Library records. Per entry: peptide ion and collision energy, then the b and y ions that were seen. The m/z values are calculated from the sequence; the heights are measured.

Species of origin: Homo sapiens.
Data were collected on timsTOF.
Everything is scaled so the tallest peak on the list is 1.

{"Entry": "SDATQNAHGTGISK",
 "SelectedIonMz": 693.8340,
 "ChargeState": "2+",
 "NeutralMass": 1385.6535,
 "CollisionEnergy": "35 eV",
 "masses": [274.103, 375.151, 505.298, 562.320, 688.290, 699.378, 770.416, 825.349, 884.458, 983.418, 1040.439, 1113.565, 1153.523, 1184.602, 1240.555],
 "heights": [0.823, 0.990, 0.490, 0.896, 0.781, 0.323, 0.719, 0.750, 0.646, 1.000, 0.615, 0.521, 0.469, 0.396, 0.562],
 "ann": ["b3", "b4", "y5", "y6", "b7", "y7", "y8", "b8", "y9", "b10", "b11", "y11", "b12", "y12", "b13"]}

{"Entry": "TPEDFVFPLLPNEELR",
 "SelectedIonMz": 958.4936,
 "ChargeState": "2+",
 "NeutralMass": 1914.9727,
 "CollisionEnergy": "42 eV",
 "masses": [288.203, 328.150, 417.246, 443.177, 546.288, 590.246, 689.314, 757.384, 836.383, 870.468, 933.435, 983.552, 1046.519, 1080.605, 1159.603, 1227.673, 1256.656, 1326.742, 1499.742],
 "heights": [0.146, 0.098, 0.228, 0.236, 0.205, 0.453, 0.933, 0.807, 0.311, 0.205, 0.350, 0.256, 0.228, 1.000, 0.150, 0.370, 0.142, 0.185, 0.114],
 "ann": ["y2", "b3", "y3", "b4", "y4", "b5", "b6", "y6", "b7", "y7", "b8", "y8", "b9", "y9", "b10", "y10", "b11", "y11", "b13"]}

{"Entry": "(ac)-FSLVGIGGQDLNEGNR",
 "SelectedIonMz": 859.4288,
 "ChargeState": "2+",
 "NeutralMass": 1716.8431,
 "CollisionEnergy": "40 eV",
 "masses": [277.118, 346.183, 390.202, 475.226, 489.271, 546.292, 589.269, 659.376, 702.353, 716.398, 773.419, 817.380, 901.478, 945.438, 1002.460, 1059.481, 1172.565, 1229.587, 1243.632, 1328.655, 1441.739],
 "heights": [0.387, 0.261, 0.306, 0.406, 0.378, 0.532, 0.248, 0.396, 0.225, 0.126, 0.383, 0.590, 0.185, 0.297, 0.311, 1.000, 0.392, 0.482, 0.176, 0.243, 0.275],
 "ann": ["b2", "y3", "b3", "y4", "b4", "b5", "y5", "b6", "y6", "b7", "b8", "y7", "b9", "y8", "y9", "y10", "y11", "y12", "b12", "y13", "y14"]}

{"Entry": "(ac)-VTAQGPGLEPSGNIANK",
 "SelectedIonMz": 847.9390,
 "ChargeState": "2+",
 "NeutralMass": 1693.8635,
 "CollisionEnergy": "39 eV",
 "masses": [243.134, 261.156, 314.171, 332.193, 442.230, 445.277, 499.251, 596.304, 616.341, 653.325, 703.373, 766.409, 800.426, 895.452, 929.469, 1042.553, 1079.537, 1099.574, 1196.627, 1250.601, 1253.648, 1363.685, 1381.707, 1452.744],
 "heights": [0.196, 0.875, 0.625, 0.833, 0.935, 0.411, 1.000, 0.875, 0.423, 0.250, 0.601, 0.369, 0.821, 0.708, 0.428, 0.262, 0.256, 0.339, 0.512, 0.149, 0.393, 0.322, 0.339, 0.250],
 "ann": ["b2", "y2", "b3", "y3", "b4", "y4", "b5", "b6", "y6", "b7", "y7", "b8", "y8", "b9", "y9", "y10", "b11", "y11", "y12", "b13", "y13", "b14", "y14", "y15"]}

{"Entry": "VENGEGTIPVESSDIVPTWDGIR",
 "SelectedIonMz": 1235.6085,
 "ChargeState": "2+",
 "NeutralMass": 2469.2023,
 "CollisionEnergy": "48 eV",
 "masses": [345.224, 529.225, 687.294, 800.378, 844.431, 1056.584, 1171.611, 1258.643, 1345.675, 1474.717, 1527.717, 1626.786, 1670.838],
 "heights": [1.000, 0.376, 0.477, 0.927, 0.816, 0.459, 0.615, 0.807, 0.358, 0.321, 0.358, 0.211, 0.339],
 "ann": ["y3", "b5", "b7", "b8", "y7", "y9", "y10", "y11", "y12", "y13", "b15", "b16", "y15"]}

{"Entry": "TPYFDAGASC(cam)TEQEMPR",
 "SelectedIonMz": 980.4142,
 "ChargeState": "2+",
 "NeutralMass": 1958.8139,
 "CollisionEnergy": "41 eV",
 "masses": [362.171, 403.212, 509.239, 532.255, 624.266, 660.313, 695.304, 752.325, 823.362, 890.404, 910.394, 1050.434, 1137.466, 1208.503, 1265.525, 1336.562, 1451.589, 1557.616, 1598.657],
 "heights": [0.310, 0.300, 0.545, 0.208, 1.000, 0.300, 0.583, 0.374, 0.604, 0.235, 0.545, 0.321, 0.139, 0.198, 0.225, 0.342, 0.332, 0.107, 0.390],
 "ann": ["b3", "y3", "b4", "y4", "b5", "y5", "b6", "b7", "b8", "y7", "b9", "y8", "y9", "y10", "y11", "y12", "y13", "b14", "y14"]}

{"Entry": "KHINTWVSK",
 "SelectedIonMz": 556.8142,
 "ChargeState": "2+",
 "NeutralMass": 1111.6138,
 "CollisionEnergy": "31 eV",
 "masses": [234.145, 266.161, 333.213, 379.245, 493.288, 519.293, 594.336, 620.340, 734.383, 780.415, 847.467, 879.484, 966.516, 984.526],
 "heights": [0.633, 1.000, 0.673, 0.377, 0.196, 0.734, 0.533, 0.347, 0.784, 0.211, 0.613, 0.457, 0.397, 0.312],
 "ann": ["y2", "b2", "y3", "b3", "b4", "y4", "b5", "y5", "y6", "b6", "y7", "b7", "b8", "y8"]}

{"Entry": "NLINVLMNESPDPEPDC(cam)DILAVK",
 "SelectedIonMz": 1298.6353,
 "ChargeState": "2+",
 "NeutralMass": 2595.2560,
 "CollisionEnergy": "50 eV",
 "masses": [317.218, 430.302, 543.386, 554.330, 658.413, 667.414, 798.454, 818.444, 912.497, 933.471, 1030.524, 1041.540, 1225.625, 1256.619, 1340.651, 1371.646, 1468.699, 1566.747],
 "heights": [0.917, 1.000, 0.524, 0.940, 0.714, 0.881, 0.690, 0.821, 0.917, 0.655, 0.643, 0.893, 0.393, 0.667, 0.655, 0.500, 0.976, 0.548],
 "ann": ["y3", "y4", "y5", "b5", "y6", "b6", "b7", "y7", "b8", "y8", "y9", "b9", "b11", "y11", "b12", "y12", "y13", "b14"]}